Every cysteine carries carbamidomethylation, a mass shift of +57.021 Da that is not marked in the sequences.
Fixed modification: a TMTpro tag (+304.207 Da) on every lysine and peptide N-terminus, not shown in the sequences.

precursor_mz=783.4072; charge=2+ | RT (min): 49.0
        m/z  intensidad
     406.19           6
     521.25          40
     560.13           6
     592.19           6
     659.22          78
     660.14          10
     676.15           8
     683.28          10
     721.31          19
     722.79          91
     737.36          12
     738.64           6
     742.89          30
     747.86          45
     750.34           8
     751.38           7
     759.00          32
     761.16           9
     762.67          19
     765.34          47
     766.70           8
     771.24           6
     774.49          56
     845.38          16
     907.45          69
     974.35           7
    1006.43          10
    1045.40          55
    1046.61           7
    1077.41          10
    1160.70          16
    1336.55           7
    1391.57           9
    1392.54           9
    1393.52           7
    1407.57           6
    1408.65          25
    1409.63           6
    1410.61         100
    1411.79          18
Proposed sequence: TDAEADVASLNR
Reliability: 99%
Other possibilities: -
Modified residues: only the fixed ones
Calculated mass: 1564.8018 Da
Explained intensity: 39%
Bond coverage: 8 of 11
Labelled peaks: 406.19 [b1] | 521.25 [b2] | 560.13 [y5] | 592.19 [b3] | 659.22 [y6] | 660.14 [y6 13C] | 721.31 [b4] | 845.38 [y8] | 907.45 [b6] | 974.35 [y9] | 1006.43 [b7] | 1045.40 [y10] | 1077.41 [b8] | 1160.70 [y11] | 1391.57 [b11] | 1392.54 [b11 13C]

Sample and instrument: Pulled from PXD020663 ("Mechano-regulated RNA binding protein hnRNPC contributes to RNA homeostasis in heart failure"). In terms of species, the sample is from Homo sapiens. The protease used was trypsin. Fragmentation: CID; instrument: Orbitrap Fusion Lumos. Fragment tolerance: 0.5 m/z.